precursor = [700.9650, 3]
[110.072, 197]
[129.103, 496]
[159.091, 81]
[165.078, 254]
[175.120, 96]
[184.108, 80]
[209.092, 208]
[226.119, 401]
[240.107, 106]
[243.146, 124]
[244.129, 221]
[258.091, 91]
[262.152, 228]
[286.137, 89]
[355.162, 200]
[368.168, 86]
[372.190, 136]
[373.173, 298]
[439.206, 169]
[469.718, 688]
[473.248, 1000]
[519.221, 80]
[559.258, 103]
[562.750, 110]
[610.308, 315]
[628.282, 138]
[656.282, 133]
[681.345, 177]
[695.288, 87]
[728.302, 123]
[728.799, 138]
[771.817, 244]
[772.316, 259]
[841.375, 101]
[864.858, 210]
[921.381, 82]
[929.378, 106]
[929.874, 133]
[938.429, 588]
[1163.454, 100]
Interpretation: N[Deamidated]KEWSSEDGEPC[Carbamidomethyl]AHPNSR (0.95)
Theoretical neutral mass: 2099.8603 Da
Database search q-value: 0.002
Species: Homo sapiens
Neutral mass: 2099.873 Da
Residues the ladder does not order: N1-K2, S6-D8, G9-E10, P15-N16
Peak labels: y4 at 473.248; y8²⁺ at 469.718; y8 at 938.429; b2-H2O at 226.119; y5 at 610.308; b3 at 373.173; y14²⁺ M+1 at 772.316; y14²⁺ at 771.817; y2 at 262.152; b2 at 244.129; y15²⁺ at 864.858; b3-H2O at 355.162; immonium H at 110.072; y6 at 681.345; y13²⁺ M+1 at 728.799; y16²⁺ M+1 at 929.874; y13²⁺ at 728.302; y10²⁺ at 562.750; y16²⁺ at 929.378; b4 at 559.258; y7 at 841.375; b10 at 1163.454; y1 at 175.120; internal PC[Carbamidomethyl] at 258.091; parent-NH3³⁺ at 695.288; immonium W at 159.091

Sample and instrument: Organism: Homo sapiens. The proteins had been digested by trypsin. The instrument was Q Exactive, and the fragmentation method was HCD.